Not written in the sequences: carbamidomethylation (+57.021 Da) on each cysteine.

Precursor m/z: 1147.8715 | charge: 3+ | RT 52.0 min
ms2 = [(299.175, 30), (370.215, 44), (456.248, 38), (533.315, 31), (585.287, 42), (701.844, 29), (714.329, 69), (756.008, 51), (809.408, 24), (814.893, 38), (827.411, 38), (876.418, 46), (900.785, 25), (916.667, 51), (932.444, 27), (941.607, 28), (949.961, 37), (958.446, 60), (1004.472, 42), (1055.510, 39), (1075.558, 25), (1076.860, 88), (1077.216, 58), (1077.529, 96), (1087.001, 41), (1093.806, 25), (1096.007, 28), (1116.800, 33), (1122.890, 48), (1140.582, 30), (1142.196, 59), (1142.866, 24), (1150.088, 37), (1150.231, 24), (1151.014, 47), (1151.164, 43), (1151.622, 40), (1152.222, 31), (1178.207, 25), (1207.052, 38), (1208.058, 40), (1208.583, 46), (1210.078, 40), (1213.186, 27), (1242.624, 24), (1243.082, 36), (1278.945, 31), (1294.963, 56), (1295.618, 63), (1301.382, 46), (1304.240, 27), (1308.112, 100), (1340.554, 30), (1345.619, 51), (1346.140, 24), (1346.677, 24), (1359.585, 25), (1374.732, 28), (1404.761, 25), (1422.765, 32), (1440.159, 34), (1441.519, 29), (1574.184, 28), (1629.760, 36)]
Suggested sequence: SPLSAEELMAIEDESVLDKMLDQTTDFEER (60%)
Peak annotations: 456.248 b5, 585.287 b6, 714.329 b7, 809.408 b8-H2O, 827.411 b8, 958.446 b9, 1142.196 prec-NH3+++, 1207.052 y20++, 1308.112 y22++

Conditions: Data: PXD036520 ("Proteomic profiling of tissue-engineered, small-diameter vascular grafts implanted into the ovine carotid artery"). The sample is from Ovis aries. Proteomic profiling of biodegradable small-diameter tissue-engineered vascular grafts explanted from the sheep carotid artery after long-term implantation, to find molecular signatures of graft remodelling or failure. Grafts are compared with intact contralateral carotid arteries from the same animals. Digestion enzyme: trypsin. Which instrument? timsTOF Pro.